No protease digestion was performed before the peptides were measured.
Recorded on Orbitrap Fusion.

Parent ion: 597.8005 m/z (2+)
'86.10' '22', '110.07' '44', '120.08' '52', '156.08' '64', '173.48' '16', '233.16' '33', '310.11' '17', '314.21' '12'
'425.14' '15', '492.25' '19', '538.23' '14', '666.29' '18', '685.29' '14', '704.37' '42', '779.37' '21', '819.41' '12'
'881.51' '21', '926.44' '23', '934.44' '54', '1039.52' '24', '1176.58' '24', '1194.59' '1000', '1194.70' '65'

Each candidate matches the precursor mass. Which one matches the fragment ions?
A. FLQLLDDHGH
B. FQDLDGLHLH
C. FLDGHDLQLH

FLDGHDLQLH, listed as C. Totals of matched b and y ions: 3 for A, 3 for B and 6 for C.

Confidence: 99%
Ion assignments:
ion	m/z
y(1) +H	156.08
y(7)	819.41
y(8) +D	934.44
b(6)	685.29
b(8) +LQ	926.44
b(9) +L	1039.52
a(2)	233.16
precursor	1194.59
internal-DGH	310.11
internal-DGHD	425.14
immonium L/I	86.10
immonium H	110.07
immonium F	120.08